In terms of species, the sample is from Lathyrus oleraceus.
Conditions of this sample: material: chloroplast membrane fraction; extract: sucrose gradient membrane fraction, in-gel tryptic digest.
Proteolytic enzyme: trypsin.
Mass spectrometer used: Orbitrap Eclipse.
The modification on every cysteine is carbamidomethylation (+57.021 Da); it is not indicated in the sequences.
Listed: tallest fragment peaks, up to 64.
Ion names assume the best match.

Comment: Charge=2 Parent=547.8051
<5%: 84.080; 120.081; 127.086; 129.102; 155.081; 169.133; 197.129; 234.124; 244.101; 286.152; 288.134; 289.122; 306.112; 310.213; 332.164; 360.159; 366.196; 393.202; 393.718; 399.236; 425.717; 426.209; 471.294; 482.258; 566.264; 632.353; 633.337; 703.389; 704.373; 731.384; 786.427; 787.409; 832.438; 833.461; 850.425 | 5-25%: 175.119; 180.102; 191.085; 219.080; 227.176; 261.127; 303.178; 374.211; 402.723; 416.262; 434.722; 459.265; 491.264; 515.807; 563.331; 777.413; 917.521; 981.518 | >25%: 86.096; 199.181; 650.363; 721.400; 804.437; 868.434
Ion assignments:
ion	m/z
y1 +R	175.119
y2 +Q	303.178
y3 +I	416.262
y4 +F	563.331
y5 +S	650.363
y6 +A	721.400
y7 +M[Oxidation]	868.434
y7^2+	434.722
y8 +L	981.518
y8^2+	491.264
b2 +IL	227.176
b3 +M[Oxidation]	374.211
y2-17	286.152
y3-17	399.236
y5-18	632.353
y5-17	633.337
y6-18	703.389
y6-17	704.373
y7-64	804.437
y7-18	850.425
y7-64^2+	402.723
y7-18^2+	425.717
y7-17^2+	426.209
y8-64	917.521
y8-64^2+	459.265
y8-18^2+	482.258
b3-64	310.213
a2	199.181
precursor-64^2+	515.807
internal-M[Oxidation]A-28	191.085
internal-M[Oxidation]A	219.080
internal-LM[Oxidation]	261.127
internal-M[Oxidation]AS	306.112
internal-LM[Oxidation]A	332.164
L/I immonium	86.096
F immonium	120.081
Leading candidate: ILM[Oxidation]ASFIQR
Match confidence: confident
Lower-ranked matches: none
Molecular formula: C49H83N13O13S; Mass error: +0.2 ppm; Backbone bonds with an ion: 8 of 8; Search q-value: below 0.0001; Protein's organism: Pisum sativum; Order not fixed by the main ion series: none